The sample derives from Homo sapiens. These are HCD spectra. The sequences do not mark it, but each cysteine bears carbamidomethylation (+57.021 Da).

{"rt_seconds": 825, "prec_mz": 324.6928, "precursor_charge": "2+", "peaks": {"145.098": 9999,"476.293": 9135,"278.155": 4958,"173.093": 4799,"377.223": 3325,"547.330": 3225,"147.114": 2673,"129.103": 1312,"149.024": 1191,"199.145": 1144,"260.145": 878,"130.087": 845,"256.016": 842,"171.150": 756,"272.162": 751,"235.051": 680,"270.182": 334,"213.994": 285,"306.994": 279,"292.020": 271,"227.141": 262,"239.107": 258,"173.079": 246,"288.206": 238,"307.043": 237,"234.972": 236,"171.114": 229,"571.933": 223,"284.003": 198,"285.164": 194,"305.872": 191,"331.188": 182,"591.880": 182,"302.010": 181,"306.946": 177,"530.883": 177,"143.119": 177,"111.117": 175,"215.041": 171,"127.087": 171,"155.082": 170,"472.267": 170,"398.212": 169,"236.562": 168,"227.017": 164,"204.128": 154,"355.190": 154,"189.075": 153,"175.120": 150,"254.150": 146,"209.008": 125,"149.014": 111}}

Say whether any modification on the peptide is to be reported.
Nope.

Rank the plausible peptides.
TAVVMK
Match probability: 0.98

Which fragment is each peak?
147.114 y1; 278.155 y2; 377.223 y3; 476.293 y4; 547.330 y5; 173.093 b2; 272.162 b3; 129.103 y1-H2O; 130.087 y1-NH3; 260.145 y2-H2O; 155.082 b2-H2O; 254.150 b3-H2O; 145.098 a2; 143.119 int. AV-CO; 171.114 int. AV; 171.150 int. VV-CO; 199.145 int. VV; 270.182 int. AVV

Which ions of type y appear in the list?
y1, y2, y3, y4 and y5.